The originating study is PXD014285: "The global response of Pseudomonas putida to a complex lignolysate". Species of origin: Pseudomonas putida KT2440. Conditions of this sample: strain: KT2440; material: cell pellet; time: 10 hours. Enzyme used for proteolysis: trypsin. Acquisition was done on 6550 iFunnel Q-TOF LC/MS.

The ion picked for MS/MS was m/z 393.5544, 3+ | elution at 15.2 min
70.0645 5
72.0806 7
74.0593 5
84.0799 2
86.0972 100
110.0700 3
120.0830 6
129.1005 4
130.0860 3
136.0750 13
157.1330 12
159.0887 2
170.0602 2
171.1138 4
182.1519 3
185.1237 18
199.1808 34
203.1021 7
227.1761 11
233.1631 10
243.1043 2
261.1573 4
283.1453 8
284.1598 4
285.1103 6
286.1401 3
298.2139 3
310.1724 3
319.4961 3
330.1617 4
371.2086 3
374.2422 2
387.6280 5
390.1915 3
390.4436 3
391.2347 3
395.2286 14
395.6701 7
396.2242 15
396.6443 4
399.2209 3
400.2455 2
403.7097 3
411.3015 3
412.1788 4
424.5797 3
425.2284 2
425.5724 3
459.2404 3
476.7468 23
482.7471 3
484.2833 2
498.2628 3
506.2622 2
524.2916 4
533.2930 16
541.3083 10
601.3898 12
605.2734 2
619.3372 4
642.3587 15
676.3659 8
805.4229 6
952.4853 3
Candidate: ILFYTGLSHK, probability 99%
Chemical formula: C57H87N13O14 | Bonds covered: 8 of 9 | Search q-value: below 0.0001 | Organism: Pseudomonas putida
Assigned peaks: y1²⁺ at 74.0593, K-NH3 immonium at 84.0799, L/I immonium at 86.0972, H immonium at 110.0700, F immonium at 120.0830, y1-H2O at 129.1005, y1-NH3 at 130.0860, Y immonium at 136.0750, int. GL at 171.1138, a2 at 199.1808, b2 at 227.1761, int. LF-CO at 233.1631, int. LF at 261.1573, y3 at 371.2086, b3 at 374.2422, y8²⁺ at 476.7468, y4 at 484.2833, y5-NH3 at 524.2916, y9²⁺ at 533.2930, y5 at 541.3083, y6 at 642.3587, y7 at 805.4229, y8 at 952.4853